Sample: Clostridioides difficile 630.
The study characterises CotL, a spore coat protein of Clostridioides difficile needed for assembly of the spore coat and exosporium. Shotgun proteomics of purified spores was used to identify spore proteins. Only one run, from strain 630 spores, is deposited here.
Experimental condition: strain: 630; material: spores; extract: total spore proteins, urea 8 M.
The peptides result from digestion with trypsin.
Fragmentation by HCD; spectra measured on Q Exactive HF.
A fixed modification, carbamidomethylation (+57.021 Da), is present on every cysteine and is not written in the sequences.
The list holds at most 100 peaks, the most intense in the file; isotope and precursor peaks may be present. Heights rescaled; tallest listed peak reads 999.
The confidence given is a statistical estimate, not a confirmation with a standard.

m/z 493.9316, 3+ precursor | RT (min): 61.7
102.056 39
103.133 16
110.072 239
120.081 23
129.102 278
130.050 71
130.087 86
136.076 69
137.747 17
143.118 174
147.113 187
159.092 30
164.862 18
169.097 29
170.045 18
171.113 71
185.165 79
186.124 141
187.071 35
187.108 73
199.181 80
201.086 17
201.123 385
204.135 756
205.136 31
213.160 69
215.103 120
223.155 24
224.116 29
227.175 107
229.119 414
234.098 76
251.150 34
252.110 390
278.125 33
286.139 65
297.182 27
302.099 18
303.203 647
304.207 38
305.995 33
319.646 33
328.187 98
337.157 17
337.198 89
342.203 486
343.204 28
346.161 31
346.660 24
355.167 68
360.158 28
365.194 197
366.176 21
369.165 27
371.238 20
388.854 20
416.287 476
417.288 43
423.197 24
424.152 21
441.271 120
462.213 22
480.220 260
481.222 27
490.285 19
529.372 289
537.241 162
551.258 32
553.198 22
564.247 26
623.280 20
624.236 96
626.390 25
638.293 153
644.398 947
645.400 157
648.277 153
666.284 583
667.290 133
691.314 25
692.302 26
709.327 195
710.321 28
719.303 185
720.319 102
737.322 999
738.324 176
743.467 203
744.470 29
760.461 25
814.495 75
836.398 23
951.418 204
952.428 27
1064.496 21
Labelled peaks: 147.113 [y1], 204.135 [y2], 303.203 [y3], 416.287 [y4], 529.372 [y5], 644.398 [y6], 743.467 [y7], 252.110 [b3], 365.194 [b4], 480.220 [b5], 537.241 [b6], 666.284 [b7], 737.322 [b8], 369.165 [b8++], 836.398 [b9], 951.418 [b10], 1064.496 [b11], 129.102 [y1-H2O], 130.087 [y1-NH3], 186.124 [y2-H2O], 187.108 [y2-NH3], 626.390 [y6-H2O], 234.098 [b3-H2O], 462.213 [b5-H2O], 648.277 [b7-H2O], 360.158 [b8-H2O++], 224.116 [a3], 337.198 [a4], 638.293 [a7], 709.327 [a8], 143.118 [int. AV-CO], 171.113 [int. AV], 185.165 [int. LV-CO], 187.071 [int. GE], 199.181 [int. IL-CO], 201.086 [int. EA], 201.123 [int. LD-CO], 213.160 [int. LV], 215.103 [int. VD], 223.155 [int. HL-CO], 227.175 [int. IL], 229.119 [int. LD], 251.150 [int. HL], 286.139 [int. LDG], 302.099 [int. DGE], 328.187 [int. VDI], 342.203 [int. DIL], 366.176 [int. HLD], 423.197 [int. GHLD], 441.271 [int. VDIL], 102.056 [Imm-E], 110.072 [Imm-H], 205.136 [y2 isotope], 304.207 [y3 isotope], 343.204 [int. DIL isotope], 417.288 [y4 isotope], 481.222 [b5 isotope], 645.400 [y6 isotope], 667.290 [b7 isotope], 738.324 [b8 isotope], 744.470 [y7 isotope], 952.428 [b10 isotope]
Best hit: GGHLDGEAVDILVGK
Chance of being right: 99%
Other contenders: none
PTMs: none
Theoretical neutral mass: 1478.7729 Da
Error: +0.0 ppm
Share of listed intensity explained: 90%
Cleavages seen: 12 of 14
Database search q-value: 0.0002
Protein match: Hydroxymethylpyrimidine/phosphomethylpyrimidine kinase (thiD, Q186F5)
Residues: 178-192
Species: Clostridioides difficile
Order not fixed by the main ion series: G1-H3